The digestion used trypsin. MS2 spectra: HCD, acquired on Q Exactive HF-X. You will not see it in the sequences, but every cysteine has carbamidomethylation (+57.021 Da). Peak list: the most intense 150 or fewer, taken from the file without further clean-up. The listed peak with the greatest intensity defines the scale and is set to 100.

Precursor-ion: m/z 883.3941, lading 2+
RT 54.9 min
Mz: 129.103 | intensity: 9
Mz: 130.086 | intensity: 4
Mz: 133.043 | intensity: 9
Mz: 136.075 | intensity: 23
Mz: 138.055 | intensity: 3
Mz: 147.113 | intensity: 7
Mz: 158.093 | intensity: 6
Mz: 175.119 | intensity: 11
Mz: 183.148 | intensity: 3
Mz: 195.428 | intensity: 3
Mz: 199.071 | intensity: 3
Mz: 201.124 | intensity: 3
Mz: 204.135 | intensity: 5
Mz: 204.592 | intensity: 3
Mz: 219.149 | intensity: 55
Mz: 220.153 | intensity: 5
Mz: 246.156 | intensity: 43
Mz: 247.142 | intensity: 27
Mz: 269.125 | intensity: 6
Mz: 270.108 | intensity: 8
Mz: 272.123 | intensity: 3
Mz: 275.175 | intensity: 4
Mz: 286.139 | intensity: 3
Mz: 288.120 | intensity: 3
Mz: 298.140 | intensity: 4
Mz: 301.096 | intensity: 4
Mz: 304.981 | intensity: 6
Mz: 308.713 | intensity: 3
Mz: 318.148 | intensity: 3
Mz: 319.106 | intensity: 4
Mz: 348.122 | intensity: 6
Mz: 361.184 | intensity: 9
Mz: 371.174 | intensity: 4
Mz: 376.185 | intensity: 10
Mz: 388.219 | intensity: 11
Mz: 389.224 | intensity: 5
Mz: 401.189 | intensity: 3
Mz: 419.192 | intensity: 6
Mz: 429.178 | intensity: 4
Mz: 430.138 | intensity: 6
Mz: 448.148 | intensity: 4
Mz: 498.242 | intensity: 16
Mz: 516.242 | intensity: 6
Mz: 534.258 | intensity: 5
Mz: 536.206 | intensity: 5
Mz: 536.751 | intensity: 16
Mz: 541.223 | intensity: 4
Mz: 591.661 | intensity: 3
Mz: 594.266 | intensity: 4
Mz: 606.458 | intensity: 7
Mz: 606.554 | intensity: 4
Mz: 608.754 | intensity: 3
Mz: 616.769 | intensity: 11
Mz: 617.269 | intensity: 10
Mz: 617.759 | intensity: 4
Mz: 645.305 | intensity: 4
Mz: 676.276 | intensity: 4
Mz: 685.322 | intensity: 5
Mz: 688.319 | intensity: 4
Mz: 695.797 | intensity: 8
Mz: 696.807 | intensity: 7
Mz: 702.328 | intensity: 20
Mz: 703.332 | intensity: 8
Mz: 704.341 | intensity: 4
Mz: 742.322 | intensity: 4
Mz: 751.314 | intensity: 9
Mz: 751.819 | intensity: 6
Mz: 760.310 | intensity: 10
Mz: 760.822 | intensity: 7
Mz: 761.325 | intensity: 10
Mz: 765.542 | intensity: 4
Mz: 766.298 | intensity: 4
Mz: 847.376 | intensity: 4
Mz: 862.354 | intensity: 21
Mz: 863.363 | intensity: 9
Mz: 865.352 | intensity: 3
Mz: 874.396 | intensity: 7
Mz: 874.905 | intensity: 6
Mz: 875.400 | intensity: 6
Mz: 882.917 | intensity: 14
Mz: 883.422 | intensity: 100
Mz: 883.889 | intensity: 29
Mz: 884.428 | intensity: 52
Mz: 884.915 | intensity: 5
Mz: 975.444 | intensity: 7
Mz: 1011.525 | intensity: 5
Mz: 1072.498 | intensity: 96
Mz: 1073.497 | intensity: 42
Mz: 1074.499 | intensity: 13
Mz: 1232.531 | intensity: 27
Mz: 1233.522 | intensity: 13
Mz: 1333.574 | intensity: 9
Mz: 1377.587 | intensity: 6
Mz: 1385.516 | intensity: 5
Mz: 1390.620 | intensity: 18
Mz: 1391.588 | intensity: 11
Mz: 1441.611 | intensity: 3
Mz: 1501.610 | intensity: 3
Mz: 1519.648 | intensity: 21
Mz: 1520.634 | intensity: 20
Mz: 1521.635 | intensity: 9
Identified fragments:
1072.498 → y9
219.149 → a2
246.156 → y2
1073.497 → y9+i
1232.531 → y10
247.142 → b2
862.354 → y7
1519.648 → y13
702.328 → y6
1390.620 → y12
498.242 → y4
536.751 → y9^2
1074.499 → y9+2i
616.769 → y10^2
175.119 → y1
617.269 → y10^2+i
760.310 → y13^2
376.185 → b3
761.325 → b13^2+i
751.314 → y13-H2O^2
133.043 → immonium C(cam)
1333.574 → y11
863.363 → y7+i
361.184 → y3
695.797 → y12^2
703.332 → y6+i
270.108 → int(EGT-H2O)
760.822 → b13^2
975.444 → y8
874.396 → precursor-H2O^2
874.905 → precursor-H2O^2+i
875.400 → precursor-H2O^2+2i
516.242 → b5-H2O
158.093 → y1-NH3
751.819 → y13-H2O^2+i
534.258 → b5
220.153 → a2+i
676.276 → b6-H2O
645.305 → y5
704.341 → y6+2i
371.174 → int(CPL)
448.148 → int(EGTC)
301.096 → int(GTC-H2O)
319.106 → int(GTC)
286.139 → int(VEG)
1501.610 → y13-H2O
288.120 → int(EGT)
Candidate sequences:
1) FVEGTCPLCGFHDAR - 0.99
PTMs: only the fixed ones; Molecular formula: C76H112N22O23S2; Calculated mass: 1764.7712 Da; Mass error: +1.4 ppm; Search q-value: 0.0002; Neutral mass: 1764.774 Da